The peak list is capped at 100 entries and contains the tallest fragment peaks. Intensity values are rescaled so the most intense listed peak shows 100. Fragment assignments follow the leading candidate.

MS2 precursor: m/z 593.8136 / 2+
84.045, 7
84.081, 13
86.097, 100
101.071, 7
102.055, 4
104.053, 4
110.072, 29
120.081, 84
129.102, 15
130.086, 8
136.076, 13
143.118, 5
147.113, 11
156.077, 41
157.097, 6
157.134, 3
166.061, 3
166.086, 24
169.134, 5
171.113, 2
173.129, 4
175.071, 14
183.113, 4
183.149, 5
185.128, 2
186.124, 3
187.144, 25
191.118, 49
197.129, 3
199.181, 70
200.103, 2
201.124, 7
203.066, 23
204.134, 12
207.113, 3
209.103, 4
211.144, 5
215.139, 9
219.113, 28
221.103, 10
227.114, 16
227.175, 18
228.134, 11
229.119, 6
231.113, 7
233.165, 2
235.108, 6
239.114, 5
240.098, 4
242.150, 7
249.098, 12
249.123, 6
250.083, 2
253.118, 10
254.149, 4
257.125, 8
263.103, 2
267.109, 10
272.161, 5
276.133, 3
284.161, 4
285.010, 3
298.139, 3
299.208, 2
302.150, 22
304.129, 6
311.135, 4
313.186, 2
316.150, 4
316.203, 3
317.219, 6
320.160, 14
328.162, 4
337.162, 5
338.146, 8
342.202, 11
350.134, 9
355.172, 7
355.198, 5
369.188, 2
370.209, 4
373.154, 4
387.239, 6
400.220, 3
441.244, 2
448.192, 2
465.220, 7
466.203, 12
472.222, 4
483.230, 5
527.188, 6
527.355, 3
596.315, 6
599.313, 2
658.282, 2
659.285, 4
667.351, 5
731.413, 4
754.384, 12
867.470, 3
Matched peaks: 86.097 imm. L/I, 120.081 imm. F, 191.118 a2, 156.077 y1, 110.072 imm. H, 219.113 b2, 187.144 TL-CO internal, 302.150 b3-H2O, 227.114 y2, 320.160 b3, 754.384 y7, 466.203 y4-NH3, 215.139 TL internal, 257.125 QQ internal, 338.146 y3-NH3, 355.172 y3, 465.220 y4-H2O, 101.071 imm. Q, 84.045 imm. Q-NH3, 231.113 FT-H2O internal, 201.124 LS internal, 242.150 IQ internal, 596.315 y5, 249.123 FT internal, 337.162 y3-H2O, 483.230 y4, 667.351 y6, 272.161 LSA internal, 173.129 LS-CO internal, 183.113 LS-H2O internal, 328.162 QQA internal, 209.103 y2-H2O, 254.149 LSA-H2O internal, 370.209 IQQ internal, 197.129 TL-H2O internal, 157.134 AI-CO internal, 400.220 SAIQ internal, 867.470 y8, 185.128 AI internal, 441.244 AIQQ internal, 313.186 AIQ internal, 200.103 QA internal
Proposed sequence: AFTLSAIQQAH (almost certain, 99%)
Molecular formula: C53H83N15O16
Precursor error: -1.3 ppm
Intensity explained: 57%
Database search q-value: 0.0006
Peptide ends: one end was not made by the enzyme
Residues the ladder does not order: A1-F2

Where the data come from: The material is from Staphylococcus aureus. Recorded for this sample: strain: SA191REV (sequence type 239); material: cells; medium: LB. Digestion enzyme: trypsin. Tandem mass spectra were obtained on Q Exactive HF.